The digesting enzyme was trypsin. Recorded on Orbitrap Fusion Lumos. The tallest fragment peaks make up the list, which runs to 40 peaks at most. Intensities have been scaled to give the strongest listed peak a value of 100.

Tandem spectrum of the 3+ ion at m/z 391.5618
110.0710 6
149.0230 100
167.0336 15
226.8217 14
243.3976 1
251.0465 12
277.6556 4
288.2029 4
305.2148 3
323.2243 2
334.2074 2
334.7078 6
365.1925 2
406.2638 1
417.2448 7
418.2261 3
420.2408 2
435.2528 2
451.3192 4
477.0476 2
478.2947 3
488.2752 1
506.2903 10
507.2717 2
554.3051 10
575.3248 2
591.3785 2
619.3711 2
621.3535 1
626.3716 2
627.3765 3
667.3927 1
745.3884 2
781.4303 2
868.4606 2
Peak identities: 288.2029: y2, 417.2448: y3, 554.3051: y4, 277.6556: y4²⁺, 667.3927: y5, 781.4303: y6, 506.2903: b2, 619.3711: b3, 488.2752: b2-H2O, 478.2947: a2, 591.3785: a3, 365.1925: int NIH, 110.0710: immonium H, 305.2148: whole tag
First choice: [TMTpro]-SNIHELR 99%
Modified residues: a TMTpro tag on the N-terminus
Formula: C44[13C]7H86N14[15N]2O15
Calculated monoisotopic mass: 1171.6634 Da
Precursor error: +0.1 ppm
Bond coverage: 5 of 6
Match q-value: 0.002
Precursor neutral mass: 1171.664 Da
Order not shown by the fragments: L6-R7